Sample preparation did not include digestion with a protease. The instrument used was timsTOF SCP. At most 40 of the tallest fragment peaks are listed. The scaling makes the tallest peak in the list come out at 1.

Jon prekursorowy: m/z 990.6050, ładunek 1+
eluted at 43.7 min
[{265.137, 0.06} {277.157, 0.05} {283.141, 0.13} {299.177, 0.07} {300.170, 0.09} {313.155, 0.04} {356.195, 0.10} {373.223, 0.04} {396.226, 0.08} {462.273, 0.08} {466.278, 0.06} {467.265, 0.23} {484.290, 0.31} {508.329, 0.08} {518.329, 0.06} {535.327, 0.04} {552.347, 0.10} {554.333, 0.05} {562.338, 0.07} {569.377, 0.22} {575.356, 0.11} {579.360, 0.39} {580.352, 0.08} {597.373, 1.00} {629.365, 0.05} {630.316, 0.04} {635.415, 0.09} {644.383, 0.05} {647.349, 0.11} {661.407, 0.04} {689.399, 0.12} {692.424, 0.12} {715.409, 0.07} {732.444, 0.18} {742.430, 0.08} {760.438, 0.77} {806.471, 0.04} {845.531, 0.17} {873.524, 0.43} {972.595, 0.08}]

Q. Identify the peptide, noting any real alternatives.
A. ALNGKLYIV
Est. probability: 99%
Other possibilities: -

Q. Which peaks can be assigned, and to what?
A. {"597.37": "b(6)", "760.44": "b(7)", "873.52": "b(8)", "579.36": "b(6)-H2O", "484.29": "b(5)", "467.27": "b(5)-NH3", "569.38": "a(6)", "732.44": "a(7)", "845.53": "a(8)", "356.20": "b(4)", "635.42": "y(5)", "300.17": "internal NGK", "462.27": "internal GKLY", "742.43": "b(7)-H2O", "972.60": "precursor-H2O", "580.35": "b(6)-NH3", "299.18": "b(3)", "466.28": "b(5)-H2O", "518.33": "internal KLYI", "277.16": "internal LY", "806.47": "y(7)"}